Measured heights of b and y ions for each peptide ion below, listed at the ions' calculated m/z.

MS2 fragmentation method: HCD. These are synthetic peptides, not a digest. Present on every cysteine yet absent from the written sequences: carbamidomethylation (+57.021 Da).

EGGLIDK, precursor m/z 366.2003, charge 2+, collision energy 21
147.113:21 [y1],
187.071:1 [b2],
244.658:7 [y4++],
262.140:100 [y2],
273.168:4 [y5++],
301.679:6 [y6++],
375.224:76 [y3],
488.308:6 [y4],
545.329:14 [y5],
602.351:8 [y6]

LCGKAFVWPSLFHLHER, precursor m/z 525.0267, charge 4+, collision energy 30
175.119:8 [y1],
274.122:8 [b2],
346.185:3 [y5++],
379.205:23 [y9+++],
419.720:4 [y6++],
441.220:14 [y3],
476.262:13 [y7++],
481.749:3 [b8++],
519.778:23 [y8++],
554.305:13 [y4],
568.304:100 [y9++],
589.654:3 [y14+++],
608.662:8 [y15+++],
661.344:24 [y10++],
662.005:17 [y16+++],
677.344:10 [b6],
691.363:19 [y5],
710.878:4 [y11++],
776.412:25 [b7],
838.432:12 [y6],
951.516:5 [y7],
1038.548:4 [y8],
1135.601:8 [y9]

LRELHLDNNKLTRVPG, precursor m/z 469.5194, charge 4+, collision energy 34
173.092:100 [y2],
270.192:2 [b2],
272.160:2 [y3],
321.700:1 [y6++],
325.193:21 [b5++],
381.735:4 [b6++],
385.748:1 [y7++],
399.235:11 [b3],
428.262:5 [y4],
439.248:18 [b7++],
449.589:6 [b11+++],
455.253:1 [y12+++],
483.272:1 [b12+++],
496.270:14 [b8++],
499.791:2 [y9++],
512.319:16 [b4],
529.309:60 [y5],
535.306:4 [b13+++],
535.962:1 [y14+++],
553.291:10 [b9++],
557.304:3 [y10++],
613.846:4 [y11++],
617.339:4 [b10++],
642.393:35 [y6],
649.378:15 [b5],
673.881:1 [b11++],
682.376:1 [y12++],
762.462:2 [b6],
770.488:2 [y7],
877.489:1 [b7],
991.532:1 [b8],
1105.575:1 [b9]